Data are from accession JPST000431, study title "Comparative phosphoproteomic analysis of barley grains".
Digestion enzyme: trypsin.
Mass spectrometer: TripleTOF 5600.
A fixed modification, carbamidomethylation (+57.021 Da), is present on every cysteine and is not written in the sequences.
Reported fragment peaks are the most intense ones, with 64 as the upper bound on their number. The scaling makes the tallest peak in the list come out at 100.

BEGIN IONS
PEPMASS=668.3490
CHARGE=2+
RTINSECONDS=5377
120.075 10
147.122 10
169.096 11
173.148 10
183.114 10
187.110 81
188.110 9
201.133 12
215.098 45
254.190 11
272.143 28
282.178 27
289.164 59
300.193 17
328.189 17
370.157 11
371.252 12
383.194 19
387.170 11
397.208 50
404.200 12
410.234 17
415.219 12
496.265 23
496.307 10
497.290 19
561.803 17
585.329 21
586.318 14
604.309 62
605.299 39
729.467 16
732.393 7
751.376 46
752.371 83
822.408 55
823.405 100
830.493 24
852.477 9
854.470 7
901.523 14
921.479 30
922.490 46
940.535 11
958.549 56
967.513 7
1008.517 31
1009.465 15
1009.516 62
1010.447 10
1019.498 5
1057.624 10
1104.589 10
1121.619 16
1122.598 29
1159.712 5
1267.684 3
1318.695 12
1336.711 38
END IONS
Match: DVLSVAFSIDNR 99%
Mods: none | Molecular formula: C58H94N16O20 | Explained intensity: 36% | Order taken from the database: D1-V2, S8-D10, N11-R12
Identified fragments: 187.110 a2, 289.164 y2, 300.193 a3, 328.189 b3, 387.170 y3-NH3, 397.208 b4-H2O, 415.219 b4, 585.329 b6, 604.309 y5, 732.393 b7, 751.376 y6, 822.408 y7, 921.479 y8, 1008.517 y9, 1104.589 y10-NH3, 1121.619 y10